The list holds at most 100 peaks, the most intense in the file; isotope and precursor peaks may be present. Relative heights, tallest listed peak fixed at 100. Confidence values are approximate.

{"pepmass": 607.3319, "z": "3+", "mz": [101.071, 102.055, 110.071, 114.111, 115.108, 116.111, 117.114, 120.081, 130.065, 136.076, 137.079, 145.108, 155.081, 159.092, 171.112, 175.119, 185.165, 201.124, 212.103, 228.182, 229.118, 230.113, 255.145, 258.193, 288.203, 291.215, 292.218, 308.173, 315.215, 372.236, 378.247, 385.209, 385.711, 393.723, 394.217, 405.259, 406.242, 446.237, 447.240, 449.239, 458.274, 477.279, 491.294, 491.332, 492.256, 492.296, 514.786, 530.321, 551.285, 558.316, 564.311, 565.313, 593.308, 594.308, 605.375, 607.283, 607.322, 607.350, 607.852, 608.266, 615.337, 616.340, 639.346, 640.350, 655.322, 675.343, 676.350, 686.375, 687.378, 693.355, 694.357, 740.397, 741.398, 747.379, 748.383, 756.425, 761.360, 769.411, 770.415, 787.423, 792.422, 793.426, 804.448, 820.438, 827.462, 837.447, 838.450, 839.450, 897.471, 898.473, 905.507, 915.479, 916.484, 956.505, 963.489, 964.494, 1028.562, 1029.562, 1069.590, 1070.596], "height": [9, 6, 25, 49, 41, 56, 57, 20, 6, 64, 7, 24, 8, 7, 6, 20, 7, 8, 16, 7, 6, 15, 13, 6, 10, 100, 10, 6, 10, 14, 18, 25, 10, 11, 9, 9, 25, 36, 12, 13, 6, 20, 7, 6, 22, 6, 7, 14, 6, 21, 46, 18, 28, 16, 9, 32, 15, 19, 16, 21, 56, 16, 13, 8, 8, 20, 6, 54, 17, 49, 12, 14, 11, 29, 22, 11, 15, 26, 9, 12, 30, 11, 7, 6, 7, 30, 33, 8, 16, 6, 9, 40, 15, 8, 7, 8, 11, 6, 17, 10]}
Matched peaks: immonium Q = 101.071; immonium E = 102.055; reporter = 114.111; reporter = 115.108; reporter = 116.111; reporter = 117.114; whole tag = 145.108; immonium W = 159.092; int VE-CO = 201.124; int TQ-H2O = 212.103; int VE = 229.118; int TQ = 230.113; y1 = 291.215; y1 13C = 292.218; b2 = 315.215; b3 = 372.236; y2 = 406.242; y3 = 477.279; a4 = 530.321; b4 = 558.316; y4 = 564.311; y4 13C = 565.313; b5 = 615.337; b5 13C = 616.340; y5-H2O = 675.343; y5-H2O 13C = 676.350; b6 = 686.375; b6 13C = 687.378; y5 = 693.355; y5 13C = 694.357; b7-H2O = 769.411; b7-H2O 13C = 770.415; b7 = 787.423; y6 = 792.422; y6 13C = 793.426; b8-H2O = 897.471; b8-H2O 13C = 898.473; y7 = 905.507; b8 = 915.479; b8 13C = 916.484; b9 = 1028.562; b9 13C = 1029.562
ID: (itraq4)-AVGWGATQLVESADK(itraq4) - almost certain, 99%
Chemical formula: C75[13C]6H130N20[15N]2O25
Calculated mass: 1818.9719 Da
Species: Mus musculus
Observed mass: 1818.974 Da

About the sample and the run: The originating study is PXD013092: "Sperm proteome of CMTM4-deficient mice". The sample was sourced from Mus musculus. Conditions of this sample: material: sperm; itraq mix: Cmtm4 knockout and wild type. Digest: trypsin. Spectrometer: Q Exactive.